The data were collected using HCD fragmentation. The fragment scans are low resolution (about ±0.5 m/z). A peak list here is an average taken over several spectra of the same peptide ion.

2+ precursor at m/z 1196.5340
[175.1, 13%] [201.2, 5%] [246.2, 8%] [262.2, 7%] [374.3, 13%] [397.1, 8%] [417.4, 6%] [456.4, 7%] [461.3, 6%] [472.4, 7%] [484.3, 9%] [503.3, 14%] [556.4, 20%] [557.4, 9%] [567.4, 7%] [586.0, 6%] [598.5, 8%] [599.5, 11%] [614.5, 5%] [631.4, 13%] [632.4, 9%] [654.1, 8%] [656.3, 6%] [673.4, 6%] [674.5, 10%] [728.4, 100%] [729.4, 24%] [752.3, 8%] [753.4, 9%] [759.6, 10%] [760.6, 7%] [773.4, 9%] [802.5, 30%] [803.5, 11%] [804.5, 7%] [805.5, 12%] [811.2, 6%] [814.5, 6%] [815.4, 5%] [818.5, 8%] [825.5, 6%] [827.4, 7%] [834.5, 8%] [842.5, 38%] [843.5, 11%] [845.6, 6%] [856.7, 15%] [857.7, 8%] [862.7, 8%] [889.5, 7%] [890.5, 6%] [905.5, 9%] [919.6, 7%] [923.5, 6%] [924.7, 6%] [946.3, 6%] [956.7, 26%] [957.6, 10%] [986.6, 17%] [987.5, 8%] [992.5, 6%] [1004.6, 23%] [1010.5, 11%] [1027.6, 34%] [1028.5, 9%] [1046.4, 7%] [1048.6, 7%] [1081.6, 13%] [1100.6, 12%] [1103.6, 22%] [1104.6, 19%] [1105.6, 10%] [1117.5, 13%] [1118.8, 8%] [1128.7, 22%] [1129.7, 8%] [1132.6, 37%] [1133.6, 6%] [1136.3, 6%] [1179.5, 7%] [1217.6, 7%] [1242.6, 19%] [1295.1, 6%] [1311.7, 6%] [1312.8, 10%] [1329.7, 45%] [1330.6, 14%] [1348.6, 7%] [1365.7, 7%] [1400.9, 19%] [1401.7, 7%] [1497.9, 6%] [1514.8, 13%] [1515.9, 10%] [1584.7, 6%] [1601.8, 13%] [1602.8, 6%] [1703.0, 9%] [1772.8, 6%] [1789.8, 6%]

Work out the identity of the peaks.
{"y6": 728.4, "y12": 1329.7, "y7": 842.5, "y9": 1027.6, "y8": 956.7, "y6 iso1": 729.4, "y10": 1128.7, "y13": 1400.9, "y11": 1242.6, "y4": 503.3, "y12 iso1": 1330.6, "y3": 374.3, "y15": 1601.8, "y5": 631.4, "y14": 1514.8, "y1": 175.1, "y7 iso1": 843.5, "y9-NH3": 1010.5, "y12-NH3": 1312.8, "y14 iso1": 1515.9, "y8 iso1": 957.6, "y16": 1703.0, "y9 iso1": 1028.5, "b8-H2O": 773.4, "b5-H2O": 484.3, "y2": 246.2, "y10 iso1": 1129.7, "b4-H2O": 397.1, "b14-NH3": 1348.6, "b11-NH3": 1046.4, "y13 iso1": 1401.7, "b14": 1365.7, "y15 iso1": 1602.8, "y12-H2O": 1311.7, "b10": 992.5, "y7-NH3": 825.5, "y17": 1789.8, "y17-NH3": 1772.8, "a2": 201.2, "y5-NH3": 614.5}

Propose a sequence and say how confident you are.
EVADSTSTSNASNTANNPQEQAR
Est. probability: 0.99
Lower-ranked matches: none